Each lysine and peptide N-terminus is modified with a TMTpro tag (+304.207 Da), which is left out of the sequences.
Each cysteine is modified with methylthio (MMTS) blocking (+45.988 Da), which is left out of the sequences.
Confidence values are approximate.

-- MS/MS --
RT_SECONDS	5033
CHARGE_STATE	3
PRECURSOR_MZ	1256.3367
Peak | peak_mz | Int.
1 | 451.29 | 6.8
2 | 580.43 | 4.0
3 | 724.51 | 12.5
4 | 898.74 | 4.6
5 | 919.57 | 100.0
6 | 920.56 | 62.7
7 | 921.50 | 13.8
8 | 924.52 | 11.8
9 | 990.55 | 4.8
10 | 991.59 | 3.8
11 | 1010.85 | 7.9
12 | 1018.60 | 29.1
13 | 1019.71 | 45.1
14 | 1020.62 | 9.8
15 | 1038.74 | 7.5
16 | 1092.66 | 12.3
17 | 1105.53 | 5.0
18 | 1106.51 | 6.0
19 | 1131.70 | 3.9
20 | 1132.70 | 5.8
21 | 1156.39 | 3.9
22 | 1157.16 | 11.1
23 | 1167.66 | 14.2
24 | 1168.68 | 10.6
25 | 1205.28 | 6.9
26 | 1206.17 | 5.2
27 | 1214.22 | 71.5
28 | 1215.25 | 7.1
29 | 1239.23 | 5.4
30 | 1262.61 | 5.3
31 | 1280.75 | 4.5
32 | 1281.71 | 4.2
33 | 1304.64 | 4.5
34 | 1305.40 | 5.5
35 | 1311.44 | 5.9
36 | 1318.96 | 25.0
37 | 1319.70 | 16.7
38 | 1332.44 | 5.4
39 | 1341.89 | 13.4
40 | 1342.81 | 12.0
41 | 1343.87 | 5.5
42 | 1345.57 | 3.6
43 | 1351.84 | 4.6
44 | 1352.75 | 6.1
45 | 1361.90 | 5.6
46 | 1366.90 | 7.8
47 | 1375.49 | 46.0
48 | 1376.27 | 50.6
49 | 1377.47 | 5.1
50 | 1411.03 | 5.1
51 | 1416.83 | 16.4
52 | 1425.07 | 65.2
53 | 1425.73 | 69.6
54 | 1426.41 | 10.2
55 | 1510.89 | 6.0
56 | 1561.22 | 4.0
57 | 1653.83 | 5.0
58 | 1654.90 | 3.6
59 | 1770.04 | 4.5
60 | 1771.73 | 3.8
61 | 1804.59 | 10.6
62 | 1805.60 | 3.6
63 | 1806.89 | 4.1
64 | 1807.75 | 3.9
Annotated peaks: 451.29 [y1 +K], 580.43 [y2 +E], 919.57 [y5 +PLE], 1018.60 [y6 +V], 1131.70 [y7 +L], 1341.89 [y9 +PL], 1510.89 [y20(2+)], 990.55 [b6], 1105.53 [b7 +D], 898.74 [b10(2+) +KEE], 1318.96 [b17(2+)], 1375.49 [b18(2+) +L], 1425.07 [b19(2+) +V], 920.56 [y5 M+1], 991.59 [b6 M+1], 1342.81 [y9 M+1]
Possible sequences:
* LTEVQDDKEEEEEENPLLVPLEEK - 99%
Mods: only the fixed ones
Elemental formula: C146[13C]21H271N31[15N]6O59
Calculated monoisotopic mass: 3765.9869 Da
Cleavages seen: 10 of 23
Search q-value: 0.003
Organism: Homo sapiens
Neutral mass: 3765.988 Da
Order taken from the database: L1-V4, Q5-D6, K8-E10, E11-N15, P16-L17, P20-E22

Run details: The sample was sourced from Homo sapiens. Experimental condition: strain: neuroblastoma cell line expressing inducible ALK-BirA*; material: cells; extract: streptavidin pull-down of biotinylated proteins. Digestion protease: trypsin. Spectra from Orbitrap Fusion Lumos, fragmentation method CID. Fragment m/z values are accurate only to about 0.5.